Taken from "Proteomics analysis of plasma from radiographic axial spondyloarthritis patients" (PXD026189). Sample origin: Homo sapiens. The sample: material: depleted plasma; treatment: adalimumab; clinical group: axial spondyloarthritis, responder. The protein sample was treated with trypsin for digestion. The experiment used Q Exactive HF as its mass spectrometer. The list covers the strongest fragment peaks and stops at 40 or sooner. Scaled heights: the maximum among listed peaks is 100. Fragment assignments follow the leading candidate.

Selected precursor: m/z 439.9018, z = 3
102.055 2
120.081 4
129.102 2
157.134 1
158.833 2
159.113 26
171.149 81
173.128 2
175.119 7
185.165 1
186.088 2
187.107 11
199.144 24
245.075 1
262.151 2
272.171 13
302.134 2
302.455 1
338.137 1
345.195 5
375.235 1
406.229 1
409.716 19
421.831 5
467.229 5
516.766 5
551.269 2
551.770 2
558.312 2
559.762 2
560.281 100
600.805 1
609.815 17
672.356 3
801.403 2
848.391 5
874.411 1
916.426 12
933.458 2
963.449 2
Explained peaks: 175.12 is y1; 272.17 is y2; 345.20 is y5²⁺; 409.72 is y6²⁺; 933.46 is y7; 467.23 is y7²⁺; 516.77 is y8²⁺; 560.28 is y9²⁺; 609.82 is y10²⁺; 199.14 is b2; 558.31 is y4-NH3; 672.36 is y5-NH3; 801.40 is y6-NH3; 916.43 is y7-NH3; 551.27 is y9-H2O²⁺; 551.77 is y9-NH3²⁺; 600.81 is y10-H2O²⁺; 171.15 is a2; 159.11 is internal VS-CO; 187.11 is internal VS; 245.08 is internal DE; 302.13 is internal SVD; 102.06 is imm. E; 120.08 is imm. F
Candidates:
#1 VVSVDENFRPR (prob. 99%)
Mods: none; Chemical formula: C57H92N18O18; Calculated monoisotopic mass: 1316.6837 Da; Error: -0.1 ppm; Share of listed intensity explained: 91%; Bond coverage: 8 of 10; Source protein: Pregnancy zone protein (PZP, P20742); Residues: 147-157; Protein's organism: Homo sapiens; Order not fixed by the main ion series: N7-R9